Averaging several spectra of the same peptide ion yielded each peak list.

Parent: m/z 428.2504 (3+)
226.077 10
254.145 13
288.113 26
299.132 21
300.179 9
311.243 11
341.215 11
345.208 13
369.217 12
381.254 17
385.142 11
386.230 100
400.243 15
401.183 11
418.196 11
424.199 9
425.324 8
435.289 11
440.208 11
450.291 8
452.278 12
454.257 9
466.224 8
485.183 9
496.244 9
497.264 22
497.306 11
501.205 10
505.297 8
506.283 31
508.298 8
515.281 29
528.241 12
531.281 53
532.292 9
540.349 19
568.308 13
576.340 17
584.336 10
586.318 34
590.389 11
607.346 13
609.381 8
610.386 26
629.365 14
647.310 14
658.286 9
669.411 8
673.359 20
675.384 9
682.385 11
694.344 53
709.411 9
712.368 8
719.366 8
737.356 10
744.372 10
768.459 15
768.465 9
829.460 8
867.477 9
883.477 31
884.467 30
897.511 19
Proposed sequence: ASIKPISAEPAAK - 99%
PTMs: none; Bond coverage: 7 of 12; Residues the ladder does not order: A1-I3, P10-K13
Matched peaks:
254.145 → b3-H2O
288.113 → SAE internal
369.217 → y4-NH3
386.230 → y4
400.243 → b4
497.264 → y5-H2O
497.306 → b5
506.283 → y10++
515.281 → y5
568.308 → y6-H2O
586.318 → y6
610.386 → b6
673.359 → y7
768.459 → b8
883.477 → y9
884.467 → y9 iso1
897.511 → b9

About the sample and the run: The biological material was derived from Zea mays. The experiment used CID for fragmentation.